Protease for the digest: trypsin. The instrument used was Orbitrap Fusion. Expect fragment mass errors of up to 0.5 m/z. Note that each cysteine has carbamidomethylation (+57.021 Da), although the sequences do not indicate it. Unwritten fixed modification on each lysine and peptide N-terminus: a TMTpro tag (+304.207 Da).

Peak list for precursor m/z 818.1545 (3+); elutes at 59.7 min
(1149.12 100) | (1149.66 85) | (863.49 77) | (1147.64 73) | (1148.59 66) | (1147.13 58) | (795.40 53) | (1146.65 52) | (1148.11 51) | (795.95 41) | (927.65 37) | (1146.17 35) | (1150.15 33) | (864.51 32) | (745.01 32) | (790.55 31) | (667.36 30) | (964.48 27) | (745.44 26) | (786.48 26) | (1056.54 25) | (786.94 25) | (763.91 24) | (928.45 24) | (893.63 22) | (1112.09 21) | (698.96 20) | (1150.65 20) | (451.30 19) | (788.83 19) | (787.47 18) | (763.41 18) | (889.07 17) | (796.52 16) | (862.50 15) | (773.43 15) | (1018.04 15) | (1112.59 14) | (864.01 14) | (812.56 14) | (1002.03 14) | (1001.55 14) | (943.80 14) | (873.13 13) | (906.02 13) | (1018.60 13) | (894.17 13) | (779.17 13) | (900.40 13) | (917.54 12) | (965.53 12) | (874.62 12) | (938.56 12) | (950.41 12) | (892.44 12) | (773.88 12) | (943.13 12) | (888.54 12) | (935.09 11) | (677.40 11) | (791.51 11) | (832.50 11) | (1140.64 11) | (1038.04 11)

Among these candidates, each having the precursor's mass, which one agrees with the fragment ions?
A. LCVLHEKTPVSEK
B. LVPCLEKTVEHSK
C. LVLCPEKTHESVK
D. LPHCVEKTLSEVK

A; LCVLHEKTPVSEK. The counts of b and y ions that match are 17 for A, 4 for B, 4 for C and 5 for D.

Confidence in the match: 0.99
Identified fragments:
mz,ion
451.30,y1
667.36,y3
677.40,b3
698.96,y7²⁺
745.01,b7²⁺
763.91,y8²⁺
790.55,b4
791.51,b4+i
795.40,b8²⁺
863.49,y5
888.54,y10²⁺
893.63,b10²⁺
927.65,b5
938.56,y11²⁺
964.48,y6
965.53,y6+i
1002.03,b12²⁺
1018.04,y12²⁺
1056.54,b6